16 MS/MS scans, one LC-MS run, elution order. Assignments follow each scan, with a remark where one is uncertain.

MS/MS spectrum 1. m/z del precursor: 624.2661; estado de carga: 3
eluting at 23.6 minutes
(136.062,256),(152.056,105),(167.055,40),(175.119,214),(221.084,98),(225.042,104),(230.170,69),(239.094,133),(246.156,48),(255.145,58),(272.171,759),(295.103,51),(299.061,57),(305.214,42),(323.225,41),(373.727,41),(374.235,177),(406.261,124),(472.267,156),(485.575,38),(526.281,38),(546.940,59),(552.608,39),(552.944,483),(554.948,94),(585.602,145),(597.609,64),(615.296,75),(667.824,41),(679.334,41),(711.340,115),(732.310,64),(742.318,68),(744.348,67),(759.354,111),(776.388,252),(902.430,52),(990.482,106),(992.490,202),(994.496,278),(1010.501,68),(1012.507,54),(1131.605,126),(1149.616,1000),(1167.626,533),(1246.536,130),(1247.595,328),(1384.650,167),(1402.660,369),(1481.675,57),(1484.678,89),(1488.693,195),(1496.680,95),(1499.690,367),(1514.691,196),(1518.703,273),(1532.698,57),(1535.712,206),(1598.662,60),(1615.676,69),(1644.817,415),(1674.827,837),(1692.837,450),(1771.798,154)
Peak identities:
175.119 → y1 +R
272.171 → y2 +P
406.261 → b1 +[+304.2071]-T
373.727 → b4^2+ +PSR
255.145 → y2-17
732.310 → y7-98
472.267 → b6-98^2+
1247.595 → b9-98
667.824 → b10-98^2+
305.214 → whole tag
Possible sequences:
  [+304.2071]-TPSRQS[+79.9663]C[+57.0215]SGSS[+79.9663]PR | moderate

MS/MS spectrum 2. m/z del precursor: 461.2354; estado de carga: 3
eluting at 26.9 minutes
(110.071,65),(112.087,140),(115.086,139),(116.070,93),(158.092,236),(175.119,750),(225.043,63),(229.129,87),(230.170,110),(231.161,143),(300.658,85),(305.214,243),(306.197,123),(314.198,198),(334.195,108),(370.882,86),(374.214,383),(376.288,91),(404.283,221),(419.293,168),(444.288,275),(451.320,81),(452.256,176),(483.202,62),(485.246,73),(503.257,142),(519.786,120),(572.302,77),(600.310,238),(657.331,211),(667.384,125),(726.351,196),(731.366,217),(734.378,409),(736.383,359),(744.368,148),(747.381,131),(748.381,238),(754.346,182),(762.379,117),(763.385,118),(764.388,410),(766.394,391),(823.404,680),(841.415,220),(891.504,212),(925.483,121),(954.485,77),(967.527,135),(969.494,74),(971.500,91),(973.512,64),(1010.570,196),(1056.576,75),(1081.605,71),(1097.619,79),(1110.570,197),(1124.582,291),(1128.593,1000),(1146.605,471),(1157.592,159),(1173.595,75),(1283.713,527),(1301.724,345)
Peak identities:
175.119 → y1 +R
374.214 → y4 +GAA
503.257 → y5 +E
600.310 → y6 +P
300.658 → y6^2+
657.331 → y7 +G
231.161 → b1^2+ +[+304.2071]-R
158.092 → y1-17
229.129 → y2-17
485.246 → y5-18
726.351 → y8-98
823.404 → y9-98
314.198 → b3-98^2+
967.527 → b7-98
519.786 → b8-98^2+
112.087 → immonium R-17
305.214 → whole tag
Possible sequences:
  [+304.2071]-RPS[+79.9663]GPEGAAR | very high
Theoretical neutral mass: 1380.6836 Da
Cleavages seen: 6 of 9
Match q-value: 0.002
Organism: Mus musculus

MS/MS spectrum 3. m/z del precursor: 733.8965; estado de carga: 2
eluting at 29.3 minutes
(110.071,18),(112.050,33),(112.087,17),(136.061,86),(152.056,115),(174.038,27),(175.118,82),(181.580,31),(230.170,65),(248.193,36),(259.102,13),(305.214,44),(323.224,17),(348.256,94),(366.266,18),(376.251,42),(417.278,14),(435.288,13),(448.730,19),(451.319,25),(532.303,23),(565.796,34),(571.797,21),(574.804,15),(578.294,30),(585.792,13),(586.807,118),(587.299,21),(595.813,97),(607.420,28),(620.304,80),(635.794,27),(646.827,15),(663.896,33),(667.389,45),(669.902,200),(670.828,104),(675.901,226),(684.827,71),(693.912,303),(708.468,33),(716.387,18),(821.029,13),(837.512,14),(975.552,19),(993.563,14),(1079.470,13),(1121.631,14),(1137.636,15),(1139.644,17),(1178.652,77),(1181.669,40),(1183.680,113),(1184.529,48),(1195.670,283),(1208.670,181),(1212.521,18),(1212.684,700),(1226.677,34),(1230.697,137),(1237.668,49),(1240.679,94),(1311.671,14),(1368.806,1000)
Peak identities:
175.118 → y1 +R
607.420 → y2 +K[+304.2071]
708.468 → y3 +T
837.512 → y4 +E
376.251 → b1 +[+304.2071]-A
993.563 → y6-98
532.303 → b3-98
348.256 → a1
435.288 → a2
112.087 → immonium R-17
305.214 → whole tag
Possible sequences:
  [+304.2071]-ASS[+79.9663]ETK[+304.2071]R | low
  [+304.2071]-AS[+79.9663]SETK[+304.2071]R | low
Organism: Mus musculus

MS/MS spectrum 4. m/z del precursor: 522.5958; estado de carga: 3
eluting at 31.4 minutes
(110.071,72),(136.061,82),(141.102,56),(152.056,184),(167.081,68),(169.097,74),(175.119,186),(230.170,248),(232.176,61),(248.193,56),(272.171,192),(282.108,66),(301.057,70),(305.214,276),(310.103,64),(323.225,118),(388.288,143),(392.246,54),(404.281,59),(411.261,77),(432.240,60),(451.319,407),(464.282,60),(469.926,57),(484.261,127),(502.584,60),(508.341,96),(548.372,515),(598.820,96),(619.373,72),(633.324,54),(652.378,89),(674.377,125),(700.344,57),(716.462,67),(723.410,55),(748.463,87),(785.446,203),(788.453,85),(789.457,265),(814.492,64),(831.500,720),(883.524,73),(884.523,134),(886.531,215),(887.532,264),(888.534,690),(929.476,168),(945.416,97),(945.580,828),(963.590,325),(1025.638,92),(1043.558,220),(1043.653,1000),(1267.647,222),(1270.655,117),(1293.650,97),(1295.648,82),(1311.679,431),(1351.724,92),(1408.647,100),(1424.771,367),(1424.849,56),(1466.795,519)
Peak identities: nothing assigned
Possible sequences: none found

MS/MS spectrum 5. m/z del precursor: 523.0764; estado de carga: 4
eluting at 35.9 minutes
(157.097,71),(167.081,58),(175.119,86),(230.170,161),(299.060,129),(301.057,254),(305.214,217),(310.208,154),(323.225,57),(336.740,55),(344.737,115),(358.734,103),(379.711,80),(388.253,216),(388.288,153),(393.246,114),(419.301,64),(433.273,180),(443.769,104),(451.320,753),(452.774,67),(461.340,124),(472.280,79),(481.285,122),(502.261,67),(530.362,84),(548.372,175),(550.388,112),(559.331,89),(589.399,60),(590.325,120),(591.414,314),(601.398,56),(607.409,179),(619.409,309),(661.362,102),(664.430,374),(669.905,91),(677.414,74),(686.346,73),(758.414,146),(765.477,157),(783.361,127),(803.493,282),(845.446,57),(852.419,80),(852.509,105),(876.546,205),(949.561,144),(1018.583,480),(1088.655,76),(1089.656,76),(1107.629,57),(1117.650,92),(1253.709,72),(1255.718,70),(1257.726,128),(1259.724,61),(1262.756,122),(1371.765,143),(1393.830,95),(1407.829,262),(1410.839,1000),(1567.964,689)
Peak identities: nothing assigned
Possible sequences: no peptide assigned

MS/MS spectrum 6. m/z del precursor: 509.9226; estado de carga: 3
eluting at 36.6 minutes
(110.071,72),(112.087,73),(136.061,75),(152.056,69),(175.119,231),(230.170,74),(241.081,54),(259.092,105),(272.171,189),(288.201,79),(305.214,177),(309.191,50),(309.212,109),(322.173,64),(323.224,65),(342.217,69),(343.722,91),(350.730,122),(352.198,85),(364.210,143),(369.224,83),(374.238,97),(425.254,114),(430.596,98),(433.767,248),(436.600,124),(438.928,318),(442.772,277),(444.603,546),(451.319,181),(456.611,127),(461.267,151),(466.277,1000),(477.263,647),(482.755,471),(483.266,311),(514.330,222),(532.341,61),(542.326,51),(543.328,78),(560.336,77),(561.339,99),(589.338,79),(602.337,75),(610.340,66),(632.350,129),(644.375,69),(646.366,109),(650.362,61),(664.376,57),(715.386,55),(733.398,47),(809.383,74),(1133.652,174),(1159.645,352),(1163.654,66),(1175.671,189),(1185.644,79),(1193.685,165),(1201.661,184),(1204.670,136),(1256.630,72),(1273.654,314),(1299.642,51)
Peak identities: nothing assigned
Possible sequences: not identified

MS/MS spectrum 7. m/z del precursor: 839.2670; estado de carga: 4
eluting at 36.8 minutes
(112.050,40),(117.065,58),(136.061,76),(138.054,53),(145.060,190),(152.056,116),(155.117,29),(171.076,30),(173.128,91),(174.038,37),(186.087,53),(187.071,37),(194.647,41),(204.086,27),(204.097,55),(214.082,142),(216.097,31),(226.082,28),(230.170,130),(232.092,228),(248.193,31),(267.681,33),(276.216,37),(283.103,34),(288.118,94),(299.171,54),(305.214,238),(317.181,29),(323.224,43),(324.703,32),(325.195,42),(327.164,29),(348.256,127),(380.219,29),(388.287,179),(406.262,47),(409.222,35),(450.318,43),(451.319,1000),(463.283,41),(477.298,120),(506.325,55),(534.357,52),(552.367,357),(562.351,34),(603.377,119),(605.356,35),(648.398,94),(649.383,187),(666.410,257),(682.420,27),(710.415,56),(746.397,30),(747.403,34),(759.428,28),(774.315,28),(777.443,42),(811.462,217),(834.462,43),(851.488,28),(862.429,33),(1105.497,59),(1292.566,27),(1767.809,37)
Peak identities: nothing assigned
Possible sequences: unassigned

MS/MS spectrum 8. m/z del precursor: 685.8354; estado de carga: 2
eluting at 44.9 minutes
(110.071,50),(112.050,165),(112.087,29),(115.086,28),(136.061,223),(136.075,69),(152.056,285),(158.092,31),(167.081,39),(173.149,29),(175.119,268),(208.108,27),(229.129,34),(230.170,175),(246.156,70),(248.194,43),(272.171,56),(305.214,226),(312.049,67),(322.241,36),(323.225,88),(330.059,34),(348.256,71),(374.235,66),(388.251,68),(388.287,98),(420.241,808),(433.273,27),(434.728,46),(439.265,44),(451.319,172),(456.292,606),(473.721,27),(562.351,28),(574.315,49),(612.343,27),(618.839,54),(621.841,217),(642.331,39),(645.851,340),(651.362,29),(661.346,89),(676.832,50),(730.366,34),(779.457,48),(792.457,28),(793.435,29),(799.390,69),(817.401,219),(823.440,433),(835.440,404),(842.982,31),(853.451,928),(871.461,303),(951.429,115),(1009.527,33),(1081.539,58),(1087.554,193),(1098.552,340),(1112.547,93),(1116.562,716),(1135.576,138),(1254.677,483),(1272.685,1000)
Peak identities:
175.119 → y1 +R
246.156 → y2 +A
456.292 → y4 +PL
951.429 → y9
420.241 → b1 +[+304.2071]-D
574.315 → b3 +PG
661.346 → b4 +S
158.092 → y1-17
229.129 → y2-17
439.265 → y4-17
612.343 → y6-98
853.451 → y9-98
730.366 → b5-18
817.401 → b6-98
676.832 → p-18^2+
112.087 → immonium R-17
305.214 → whole tag
Possible sequences:
  [+304.2071]-DPGSSS[+79.9663]PLAR | moderate
  [+304.2071]-DPGSS[+79.9663]SPLAR | very low
Organism: Mus musculus

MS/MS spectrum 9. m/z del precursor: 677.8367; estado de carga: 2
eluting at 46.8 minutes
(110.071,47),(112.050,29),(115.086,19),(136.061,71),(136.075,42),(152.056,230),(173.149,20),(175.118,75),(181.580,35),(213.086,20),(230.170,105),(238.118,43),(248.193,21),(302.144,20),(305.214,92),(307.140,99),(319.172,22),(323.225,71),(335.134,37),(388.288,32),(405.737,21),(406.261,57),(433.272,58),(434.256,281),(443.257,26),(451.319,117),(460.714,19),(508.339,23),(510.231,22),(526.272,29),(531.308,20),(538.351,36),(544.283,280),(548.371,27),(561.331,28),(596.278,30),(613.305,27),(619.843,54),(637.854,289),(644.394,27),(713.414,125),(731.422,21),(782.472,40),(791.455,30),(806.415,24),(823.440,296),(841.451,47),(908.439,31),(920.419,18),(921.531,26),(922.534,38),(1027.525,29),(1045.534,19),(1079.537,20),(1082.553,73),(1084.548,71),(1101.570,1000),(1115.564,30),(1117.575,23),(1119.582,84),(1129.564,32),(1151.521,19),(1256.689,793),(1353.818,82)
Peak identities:
175.118 → y1 +R
319.172 → y3 +GS
544.283 → y5 +PQ
434.256 → b1 +[+304.2071]-E
531.308 → b2 +P
644.394 → b3 +L
908.439 → b5 +S[+79.9663]P
302.144 → y3-17
526.272 → y5-18
613.305 → y6-98
823.440 → y8-98
713.414 → b4-98
406.261 → a1
305.214 → whole tag
Possible sequences:
  [+304.2071]-EPLS[+79.9663]PQGSR | high
Theoretical neutral mass: 1353.6614 Da
Cleavages seen: 7 of 8
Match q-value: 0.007
Organism: Mus musculus

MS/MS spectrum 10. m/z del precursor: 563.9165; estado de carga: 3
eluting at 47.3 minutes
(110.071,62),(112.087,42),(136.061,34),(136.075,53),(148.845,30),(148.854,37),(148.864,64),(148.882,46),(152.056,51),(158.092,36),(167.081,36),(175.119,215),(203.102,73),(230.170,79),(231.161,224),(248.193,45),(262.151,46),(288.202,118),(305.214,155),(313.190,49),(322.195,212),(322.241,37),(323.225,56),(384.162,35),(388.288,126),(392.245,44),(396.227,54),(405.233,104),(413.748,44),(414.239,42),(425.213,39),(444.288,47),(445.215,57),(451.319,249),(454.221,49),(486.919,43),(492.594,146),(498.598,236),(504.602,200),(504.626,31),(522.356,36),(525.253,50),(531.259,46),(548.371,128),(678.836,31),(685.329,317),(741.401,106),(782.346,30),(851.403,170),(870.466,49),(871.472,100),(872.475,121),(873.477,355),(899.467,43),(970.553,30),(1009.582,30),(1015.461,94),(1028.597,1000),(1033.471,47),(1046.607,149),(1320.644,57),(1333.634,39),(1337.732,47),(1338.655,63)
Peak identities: nothing assigned
Possible sequences: no reliable match

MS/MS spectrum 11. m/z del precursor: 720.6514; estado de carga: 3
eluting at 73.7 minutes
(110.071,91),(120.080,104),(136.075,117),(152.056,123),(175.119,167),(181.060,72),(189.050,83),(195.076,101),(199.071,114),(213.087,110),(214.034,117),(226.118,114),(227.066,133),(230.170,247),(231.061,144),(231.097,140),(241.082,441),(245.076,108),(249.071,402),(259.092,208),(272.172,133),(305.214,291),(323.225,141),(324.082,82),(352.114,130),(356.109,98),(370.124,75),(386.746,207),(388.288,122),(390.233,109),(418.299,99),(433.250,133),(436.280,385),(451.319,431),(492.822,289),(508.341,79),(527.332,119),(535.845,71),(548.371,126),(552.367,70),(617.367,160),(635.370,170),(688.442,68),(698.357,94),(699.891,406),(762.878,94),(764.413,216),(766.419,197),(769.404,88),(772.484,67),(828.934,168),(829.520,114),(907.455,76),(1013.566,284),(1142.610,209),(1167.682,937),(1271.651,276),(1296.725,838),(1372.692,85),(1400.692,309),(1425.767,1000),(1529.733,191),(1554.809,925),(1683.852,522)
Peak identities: nothing assigned
Possible sequences: not identified

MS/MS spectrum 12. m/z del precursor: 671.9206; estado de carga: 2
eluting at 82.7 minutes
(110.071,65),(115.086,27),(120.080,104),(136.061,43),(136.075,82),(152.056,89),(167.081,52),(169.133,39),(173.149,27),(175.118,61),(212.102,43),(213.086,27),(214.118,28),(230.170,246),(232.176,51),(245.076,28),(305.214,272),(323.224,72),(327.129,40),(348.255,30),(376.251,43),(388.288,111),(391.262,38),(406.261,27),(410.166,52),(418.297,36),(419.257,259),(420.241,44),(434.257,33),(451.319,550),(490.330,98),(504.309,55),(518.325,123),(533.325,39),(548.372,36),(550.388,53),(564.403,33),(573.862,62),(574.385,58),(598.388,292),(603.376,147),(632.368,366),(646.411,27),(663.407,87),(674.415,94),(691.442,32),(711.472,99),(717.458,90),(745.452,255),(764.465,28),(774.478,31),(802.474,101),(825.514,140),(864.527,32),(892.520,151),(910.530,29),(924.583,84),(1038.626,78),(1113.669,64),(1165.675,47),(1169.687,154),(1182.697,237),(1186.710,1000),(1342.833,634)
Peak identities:
451.319 → y1 +K[+304.2071]
598.388 → y2 +F
504.309 → b2 +[+304.2071]-QA
603.376 → b3 +V
674.415 → b4 +A
745.452 → b5 +A
892.520 → b6 +F
717.458 → a5
864.527 → a6
663.407 → p-17^2+
1342.833 → p
120.080 → immonium F
305.214 → whole tag
Possible sequences:
  [+304.2071]-QAVAAFK[+304.2071] | low

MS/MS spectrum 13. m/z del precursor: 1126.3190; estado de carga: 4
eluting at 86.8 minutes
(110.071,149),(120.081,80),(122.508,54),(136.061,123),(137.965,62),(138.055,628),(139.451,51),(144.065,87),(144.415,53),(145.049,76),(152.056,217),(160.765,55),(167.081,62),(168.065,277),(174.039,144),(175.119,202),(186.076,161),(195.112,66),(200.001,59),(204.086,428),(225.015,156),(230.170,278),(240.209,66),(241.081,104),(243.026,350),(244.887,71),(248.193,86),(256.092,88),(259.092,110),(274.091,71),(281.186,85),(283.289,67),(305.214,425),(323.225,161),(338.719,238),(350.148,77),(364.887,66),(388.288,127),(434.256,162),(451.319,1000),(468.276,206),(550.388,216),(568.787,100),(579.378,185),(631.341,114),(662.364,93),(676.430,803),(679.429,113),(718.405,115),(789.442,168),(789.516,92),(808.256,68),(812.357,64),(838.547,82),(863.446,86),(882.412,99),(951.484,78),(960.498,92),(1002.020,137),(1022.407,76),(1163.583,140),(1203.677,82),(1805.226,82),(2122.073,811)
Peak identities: nothing assigned
Possible sequences: not identified

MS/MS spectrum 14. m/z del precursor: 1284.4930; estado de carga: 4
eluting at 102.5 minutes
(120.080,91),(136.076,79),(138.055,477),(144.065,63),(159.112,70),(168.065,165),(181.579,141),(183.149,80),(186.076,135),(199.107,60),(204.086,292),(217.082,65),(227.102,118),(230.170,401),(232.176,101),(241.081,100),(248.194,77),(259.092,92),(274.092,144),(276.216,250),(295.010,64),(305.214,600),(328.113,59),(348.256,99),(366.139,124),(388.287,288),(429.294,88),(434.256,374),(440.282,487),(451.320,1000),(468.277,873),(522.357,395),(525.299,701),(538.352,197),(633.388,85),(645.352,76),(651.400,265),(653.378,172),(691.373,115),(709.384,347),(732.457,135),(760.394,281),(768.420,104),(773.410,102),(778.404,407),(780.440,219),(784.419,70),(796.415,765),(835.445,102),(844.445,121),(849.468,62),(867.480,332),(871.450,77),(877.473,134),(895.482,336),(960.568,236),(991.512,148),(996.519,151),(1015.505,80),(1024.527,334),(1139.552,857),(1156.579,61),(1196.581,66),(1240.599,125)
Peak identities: nothing assigned
Possible sequences: unidentified

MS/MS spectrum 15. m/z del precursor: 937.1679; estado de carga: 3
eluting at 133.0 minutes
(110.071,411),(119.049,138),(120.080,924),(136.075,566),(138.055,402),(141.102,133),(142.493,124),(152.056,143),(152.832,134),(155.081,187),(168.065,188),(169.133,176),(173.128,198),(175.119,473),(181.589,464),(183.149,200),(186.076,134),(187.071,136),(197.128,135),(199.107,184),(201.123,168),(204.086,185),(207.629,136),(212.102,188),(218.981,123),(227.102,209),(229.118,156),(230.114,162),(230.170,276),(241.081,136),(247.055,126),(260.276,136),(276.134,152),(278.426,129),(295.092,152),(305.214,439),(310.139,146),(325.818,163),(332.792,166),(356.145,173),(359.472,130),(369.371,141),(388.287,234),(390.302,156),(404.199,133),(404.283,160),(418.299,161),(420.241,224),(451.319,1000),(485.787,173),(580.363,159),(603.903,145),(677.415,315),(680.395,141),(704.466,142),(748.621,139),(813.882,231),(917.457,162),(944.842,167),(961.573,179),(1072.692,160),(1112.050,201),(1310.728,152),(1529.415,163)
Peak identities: nothing assigned
Possible sequences: no peptide assigned

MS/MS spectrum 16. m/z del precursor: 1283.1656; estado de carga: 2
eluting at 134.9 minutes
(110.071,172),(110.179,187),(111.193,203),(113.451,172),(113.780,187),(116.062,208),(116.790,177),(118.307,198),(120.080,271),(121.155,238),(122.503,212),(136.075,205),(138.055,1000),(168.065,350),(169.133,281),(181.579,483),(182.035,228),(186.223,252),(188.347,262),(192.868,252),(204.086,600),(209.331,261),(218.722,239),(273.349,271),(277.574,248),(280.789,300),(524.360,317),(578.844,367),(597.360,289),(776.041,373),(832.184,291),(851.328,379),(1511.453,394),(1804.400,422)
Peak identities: nothing assigned
Possible sequences: unknown

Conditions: Species of origin: Mus musculus. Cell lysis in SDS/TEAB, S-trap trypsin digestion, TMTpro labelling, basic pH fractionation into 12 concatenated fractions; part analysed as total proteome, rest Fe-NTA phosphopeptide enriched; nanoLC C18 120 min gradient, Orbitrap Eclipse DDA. enzyme=trypsin.